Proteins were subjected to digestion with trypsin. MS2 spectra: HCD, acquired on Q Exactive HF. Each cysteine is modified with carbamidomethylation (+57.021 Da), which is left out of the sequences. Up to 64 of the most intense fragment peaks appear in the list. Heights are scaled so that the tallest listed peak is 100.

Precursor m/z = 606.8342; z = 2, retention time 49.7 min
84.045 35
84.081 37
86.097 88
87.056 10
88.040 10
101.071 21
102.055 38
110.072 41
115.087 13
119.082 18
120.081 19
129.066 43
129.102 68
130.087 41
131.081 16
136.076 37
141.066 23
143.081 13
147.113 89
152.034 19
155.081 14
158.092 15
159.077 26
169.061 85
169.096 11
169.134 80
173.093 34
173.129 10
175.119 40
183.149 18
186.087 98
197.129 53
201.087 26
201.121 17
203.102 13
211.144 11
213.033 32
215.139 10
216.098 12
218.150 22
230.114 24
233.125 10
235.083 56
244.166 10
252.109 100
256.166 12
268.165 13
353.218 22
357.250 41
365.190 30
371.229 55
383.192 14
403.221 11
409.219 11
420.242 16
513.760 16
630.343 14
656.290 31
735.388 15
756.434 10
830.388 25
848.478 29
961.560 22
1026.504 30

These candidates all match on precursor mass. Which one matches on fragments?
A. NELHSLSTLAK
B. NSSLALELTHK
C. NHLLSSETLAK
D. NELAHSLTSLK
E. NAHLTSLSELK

The answer is C, NHLLSSETLAK. Counting the matched b and y ions gives 2 for A, 1 for B, 7 for C, 2 for D and 2 for E.

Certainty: near certain
Ion assignments:
| m/z | ion |
|---|---|
| 84.045 | imm(E-H2O) |
| 84.081 | imm(K-NH3) |
| 86.097 | imm(L/I) |
| 87.056 | a1 |
| 102.055 | imm(E) |
| 110.072 | imm(H) |
| 129.102 | y1-H2O |
| 130.087 | y1-NH3 |
| 147.113 | y1 |
| 201.121 | y2-NH3 |
| 218.150 | y2 |
| 235.083 | b2-NH3 |
| 252.109 | b2 |
| 365.190 | b3 |
| 630.343 | y6-H2O |
| 735.388 | y7 |
| 848.478 | y8 |
| 961.560 | y9 |